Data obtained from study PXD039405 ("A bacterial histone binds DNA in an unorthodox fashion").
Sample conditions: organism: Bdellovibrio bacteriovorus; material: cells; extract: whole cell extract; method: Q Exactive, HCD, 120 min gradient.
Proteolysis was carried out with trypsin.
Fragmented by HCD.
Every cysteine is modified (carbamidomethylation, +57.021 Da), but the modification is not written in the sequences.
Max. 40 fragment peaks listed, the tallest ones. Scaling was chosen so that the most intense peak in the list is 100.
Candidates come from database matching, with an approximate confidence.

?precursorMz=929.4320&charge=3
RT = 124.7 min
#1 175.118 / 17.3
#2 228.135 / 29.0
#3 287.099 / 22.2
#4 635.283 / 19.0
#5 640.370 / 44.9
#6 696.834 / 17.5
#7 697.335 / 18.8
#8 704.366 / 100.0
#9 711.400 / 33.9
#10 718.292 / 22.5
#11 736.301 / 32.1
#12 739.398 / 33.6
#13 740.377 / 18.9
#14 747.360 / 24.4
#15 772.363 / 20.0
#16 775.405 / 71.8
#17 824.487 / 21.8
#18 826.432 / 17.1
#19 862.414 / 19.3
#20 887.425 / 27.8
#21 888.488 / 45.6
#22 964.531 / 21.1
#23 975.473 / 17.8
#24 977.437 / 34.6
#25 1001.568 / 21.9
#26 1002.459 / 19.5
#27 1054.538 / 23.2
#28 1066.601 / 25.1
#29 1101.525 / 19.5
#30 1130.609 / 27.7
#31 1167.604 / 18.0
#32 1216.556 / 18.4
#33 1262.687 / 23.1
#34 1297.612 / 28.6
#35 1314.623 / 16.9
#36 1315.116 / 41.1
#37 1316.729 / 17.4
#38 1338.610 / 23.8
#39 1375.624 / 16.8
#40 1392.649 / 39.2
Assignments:
m/z 175.118: y1
m/z 887.425: y7
m/z 1002.459: y8
m/z 1101.525: y9
m/z 1392.649: y12
m/z 696.834: y12++
m/z 747.360: y13++
m/z 287.099: b3
m/z 1375.624: y12-NH3
m/z 697.335: y12++ M+1
First choice: DGNM[+15.9949]YQINLIDTPGHVDFSYEVSR [90%]
Modifications: oxidation on M4 | Chemical formula: C121H180N32O42S | Calculated monoisotopic mass: 2785.2654 Da | Mass error: +3.2 ppm | Intensity explained: 20% | Cleavages seen: 7 of 23 | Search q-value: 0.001 | Protein match: Elongation factor 4 (lepA, P60930) | Protein's organism: Bdellovibrio bacteriovorus | Precursor neutral mass: 2785.274 Da